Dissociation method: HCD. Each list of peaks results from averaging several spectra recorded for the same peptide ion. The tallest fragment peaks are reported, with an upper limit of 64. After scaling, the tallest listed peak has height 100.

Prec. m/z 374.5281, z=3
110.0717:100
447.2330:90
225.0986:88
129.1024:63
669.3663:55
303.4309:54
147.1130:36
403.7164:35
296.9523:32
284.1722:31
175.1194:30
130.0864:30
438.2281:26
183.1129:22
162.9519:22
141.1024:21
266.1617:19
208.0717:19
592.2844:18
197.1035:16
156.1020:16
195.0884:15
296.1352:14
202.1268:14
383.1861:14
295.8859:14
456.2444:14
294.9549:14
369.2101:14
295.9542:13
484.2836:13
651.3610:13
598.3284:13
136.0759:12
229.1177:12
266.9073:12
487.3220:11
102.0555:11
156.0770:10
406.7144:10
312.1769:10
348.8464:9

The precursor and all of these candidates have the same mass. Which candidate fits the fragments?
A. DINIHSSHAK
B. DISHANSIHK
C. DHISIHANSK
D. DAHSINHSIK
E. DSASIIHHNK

DISHANSIHK, candidate B.

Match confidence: secure, 99%
Fragment annotation:
110.0717	immonium H
129.1024	y_1-H2O
130.0864	y_1-NH3
147.1130	y_1
197.1035	internal SH-CO
225.0986	internal SH
229.1177	b_2
266.1617	y_2-H2O
284.1722	y_2
296.1352	internal SHA
403.7164	y_7++
438.2281	y_8-H2O++
447.2330	y_8++
484.2836	y_4
598.3284	y_5
651.3610	y_6-H2O
669.3663	y_6